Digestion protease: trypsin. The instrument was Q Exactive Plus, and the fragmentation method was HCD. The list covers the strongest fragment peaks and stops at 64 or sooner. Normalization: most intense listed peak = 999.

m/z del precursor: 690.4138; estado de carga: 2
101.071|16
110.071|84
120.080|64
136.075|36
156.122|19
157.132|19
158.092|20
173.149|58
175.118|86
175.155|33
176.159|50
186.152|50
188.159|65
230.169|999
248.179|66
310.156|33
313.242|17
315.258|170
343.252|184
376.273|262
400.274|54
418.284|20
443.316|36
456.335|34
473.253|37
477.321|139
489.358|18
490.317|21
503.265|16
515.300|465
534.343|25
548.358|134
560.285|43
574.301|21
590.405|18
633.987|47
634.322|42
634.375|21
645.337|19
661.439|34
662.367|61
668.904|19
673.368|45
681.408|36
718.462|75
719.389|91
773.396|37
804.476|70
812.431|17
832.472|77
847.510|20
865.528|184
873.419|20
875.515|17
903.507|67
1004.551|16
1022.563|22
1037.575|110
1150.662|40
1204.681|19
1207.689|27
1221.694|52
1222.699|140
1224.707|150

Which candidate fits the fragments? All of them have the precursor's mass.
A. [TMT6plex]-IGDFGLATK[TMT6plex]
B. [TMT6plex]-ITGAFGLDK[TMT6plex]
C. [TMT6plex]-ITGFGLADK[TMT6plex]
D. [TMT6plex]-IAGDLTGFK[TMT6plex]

Chosen: A ([TMT6plex]-IGDFGLATK[TMT6plex]). Count the b and y ions that match: 15 for A, 4 for B, 4 for C and 5 for D.

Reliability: 99%
Identified fragments:
376.273,y1
477.321,y2
548.358,y3
661.439,y4
718.462,y5
865.528,y6
1037.575,y8
343.252,b1
400.274,b2
515.300,b3
662.367,b4
719.389,b5
832.472,b6
903.507,b7
1004.551,b8
315.258,a1
634.375,a4
804.476,a6
875.515,a7
681.408,prec-H2O++
120.080,immonium F
230.169,whole tag